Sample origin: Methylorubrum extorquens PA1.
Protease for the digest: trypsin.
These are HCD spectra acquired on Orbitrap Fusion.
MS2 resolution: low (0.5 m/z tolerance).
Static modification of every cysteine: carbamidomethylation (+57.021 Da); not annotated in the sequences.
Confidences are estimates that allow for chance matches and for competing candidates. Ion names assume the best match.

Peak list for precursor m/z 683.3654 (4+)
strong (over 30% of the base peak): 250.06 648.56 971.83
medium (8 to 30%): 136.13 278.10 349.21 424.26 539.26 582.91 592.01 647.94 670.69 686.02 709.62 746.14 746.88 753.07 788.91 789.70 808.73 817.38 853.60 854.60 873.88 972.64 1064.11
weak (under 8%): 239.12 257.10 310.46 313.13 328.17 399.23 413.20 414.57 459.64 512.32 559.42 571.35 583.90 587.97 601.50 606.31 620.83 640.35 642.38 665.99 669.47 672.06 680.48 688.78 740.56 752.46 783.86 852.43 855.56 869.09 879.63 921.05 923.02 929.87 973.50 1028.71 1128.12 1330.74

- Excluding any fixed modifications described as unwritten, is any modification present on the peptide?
  No, nothing to report.

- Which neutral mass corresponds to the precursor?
  2729.432 Da; that is (m/z − 1.00728) times 4.

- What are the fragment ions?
  669.47 y6
399.23 y7^2
753.07 y13^2
817.38 y14^2
873.88 y15^2
582.91 y15^3
971.83 y17^2
686.02 y18^3
709.62 y19^3
278.10 b2
349.21 b3
746.88 b13^2
250.06 a2
136.13 Imm-Y

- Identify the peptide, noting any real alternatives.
  NYAQQALPVLQQHYAHAQRLPGAR (confidence 0.99)